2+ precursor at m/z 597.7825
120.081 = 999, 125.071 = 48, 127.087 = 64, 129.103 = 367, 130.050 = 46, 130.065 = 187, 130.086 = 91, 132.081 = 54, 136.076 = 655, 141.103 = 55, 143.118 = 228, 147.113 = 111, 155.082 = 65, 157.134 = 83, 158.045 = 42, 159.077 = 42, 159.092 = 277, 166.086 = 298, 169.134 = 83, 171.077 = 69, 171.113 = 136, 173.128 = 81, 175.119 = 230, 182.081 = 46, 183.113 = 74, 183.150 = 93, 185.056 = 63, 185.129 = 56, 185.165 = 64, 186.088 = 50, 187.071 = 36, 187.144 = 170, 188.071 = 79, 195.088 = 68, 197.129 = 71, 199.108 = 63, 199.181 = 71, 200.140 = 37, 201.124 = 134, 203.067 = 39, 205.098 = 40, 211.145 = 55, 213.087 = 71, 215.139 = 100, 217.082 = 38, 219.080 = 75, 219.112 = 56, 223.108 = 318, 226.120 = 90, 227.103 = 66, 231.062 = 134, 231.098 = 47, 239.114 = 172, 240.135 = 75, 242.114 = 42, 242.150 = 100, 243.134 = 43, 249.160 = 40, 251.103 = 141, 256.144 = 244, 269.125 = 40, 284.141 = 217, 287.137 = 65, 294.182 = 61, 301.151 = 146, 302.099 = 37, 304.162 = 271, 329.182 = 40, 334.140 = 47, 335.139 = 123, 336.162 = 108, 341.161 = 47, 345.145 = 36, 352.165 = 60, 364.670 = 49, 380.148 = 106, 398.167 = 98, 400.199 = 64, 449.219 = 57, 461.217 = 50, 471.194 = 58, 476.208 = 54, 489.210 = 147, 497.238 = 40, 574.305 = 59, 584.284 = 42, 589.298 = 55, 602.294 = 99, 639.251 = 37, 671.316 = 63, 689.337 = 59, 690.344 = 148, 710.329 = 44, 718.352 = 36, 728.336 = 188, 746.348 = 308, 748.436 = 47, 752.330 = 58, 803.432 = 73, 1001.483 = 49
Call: HTSYISGPWF [confident]
PTMs: none; Molecular formula: C58H75N13O15; Calculated mass: 1193.5506 Da; Matched intensity: 35%; Source protein: Carnitine O-palmitoyltransferase 2, mitochondrial (Cpt2, P52825); Location: 108-117; Taxon: Mus musculus; Observed mass: 1193.550 Da; Residues the ladder does not order: H1-T2, S3-Y4, S6-G7
Ions assigned: 120.081 = immonium F, 136.076 = immonium Y, 159.092 = immonium W, 166.086 = y1, 239.114 = b2, 242.114 = internal SGP, 336.162 = b6-H2O++, 341.161 = internal GPW, 352.165 = y2, 364.670 = b7-H2O++, 449.219 = y3, 461.217 = a4, 471.194 = b4-H2O, 489.210 = b4, 584.284 = b5-H2O, 602.294 = b5, 671.316 = b6-H2O, 718.352 = a7, 728.336 = b7-H2O, 746.348 = b7

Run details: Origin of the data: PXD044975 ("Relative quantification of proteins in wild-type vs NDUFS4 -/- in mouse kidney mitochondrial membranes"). The sample was sourced from Mus musculus. Experimental condition: material: kidney mitochondrial membranes; genotype: wild type; health: healthy; time: age 4-5 weeks. Enzymatic digestion was performed using trypsin. Mass spectrometer: Q Exactive HF. Fragmentation method: HCD.